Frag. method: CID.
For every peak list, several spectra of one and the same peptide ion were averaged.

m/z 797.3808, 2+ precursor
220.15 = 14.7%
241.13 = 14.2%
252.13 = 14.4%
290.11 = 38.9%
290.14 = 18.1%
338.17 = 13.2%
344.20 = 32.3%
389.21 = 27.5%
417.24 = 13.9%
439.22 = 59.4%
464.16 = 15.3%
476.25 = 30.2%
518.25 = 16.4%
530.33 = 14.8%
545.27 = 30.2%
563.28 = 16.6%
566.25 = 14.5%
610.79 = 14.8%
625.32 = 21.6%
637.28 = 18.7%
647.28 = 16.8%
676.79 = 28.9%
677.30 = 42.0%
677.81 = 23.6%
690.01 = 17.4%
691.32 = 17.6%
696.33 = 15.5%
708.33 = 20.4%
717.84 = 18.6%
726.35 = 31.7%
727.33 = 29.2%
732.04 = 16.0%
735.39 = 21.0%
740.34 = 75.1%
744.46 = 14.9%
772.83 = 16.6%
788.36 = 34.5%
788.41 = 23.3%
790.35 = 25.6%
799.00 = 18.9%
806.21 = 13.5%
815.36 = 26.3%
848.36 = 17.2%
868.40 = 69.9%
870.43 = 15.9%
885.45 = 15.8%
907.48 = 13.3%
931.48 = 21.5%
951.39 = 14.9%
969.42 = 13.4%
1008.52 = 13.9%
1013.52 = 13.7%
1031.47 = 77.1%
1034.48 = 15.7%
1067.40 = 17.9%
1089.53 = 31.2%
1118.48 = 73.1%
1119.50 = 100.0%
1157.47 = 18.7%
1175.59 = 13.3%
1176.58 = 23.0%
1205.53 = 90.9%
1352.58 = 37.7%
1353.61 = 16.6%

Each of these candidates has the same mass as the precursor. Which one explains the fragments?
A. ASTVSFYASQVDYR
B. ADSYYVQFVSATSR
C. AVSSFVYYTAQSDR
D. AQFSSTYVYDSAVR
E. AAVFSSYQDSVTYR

E fits best. Matched b and y ions by option: 1 for A, 0 for B, 3 for C, 0 for D and 15 for E.

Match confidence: confident
Marked peaks:
338.17: y(2)
389.21: b(4)
439.22: y(3)
476.25: b(5)
545.27: b(6)-18
563.28: b(6)
625.32: y(5)
676.79: y(11)(2+)
677.30: y(11)(2+) M+1
708.33: b(7)-18
726.35: b(7)
740.34: y(6)
788.36: p-18(2+)
868.40: y(7)
951.39: b(9)-18
969.42: b(9)
1031.47: y(8)
1118.48: y(9)
1119.50: y(9) M+1
1205.53: y(10)
1352.58: y(11)
1353.61: y(11) M+1